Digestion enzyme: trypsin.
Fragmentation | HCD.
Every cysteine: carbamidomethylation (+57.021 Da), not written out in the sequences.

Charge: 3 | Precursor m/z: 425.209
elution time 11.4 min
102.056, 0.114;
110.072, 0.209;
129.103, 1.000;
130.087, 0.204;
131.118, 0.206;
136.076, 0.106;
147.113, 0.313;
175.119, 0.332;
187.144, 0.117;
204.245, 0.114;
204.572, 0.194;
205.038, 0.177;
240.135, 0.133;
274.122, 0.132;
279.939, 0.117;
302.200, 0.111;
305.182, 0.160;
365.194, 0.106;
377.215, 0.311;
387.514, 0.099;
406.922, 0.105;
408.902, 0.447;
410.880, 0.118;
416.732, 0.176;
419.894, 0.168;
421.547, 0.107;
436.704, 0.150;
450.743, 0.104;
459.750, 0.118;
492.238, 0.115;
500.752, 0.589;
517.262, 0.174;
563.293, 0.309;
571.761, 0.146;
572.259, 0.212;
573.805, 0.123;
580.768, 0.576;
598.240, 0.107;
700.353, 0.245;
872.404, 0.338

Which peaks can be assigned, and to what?
y1 = 175.119 | y3 = 377.215 | y4 = 563.293 | y5 = 700.353 | y7 = 872.404 | y7^2 = 436.704 | y8^2 = 500.752 | y9^2 = 580.768 | y9^3 = 387.514 | b2 = 274.122 | y8-NH3^2 = 492.238 | y9-H2O^2 = 571.761 | y9-NH3^2 = 572.259 | H immonium = 110.072

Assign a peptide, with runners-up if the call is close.
ICKGDHWTTR, 0.99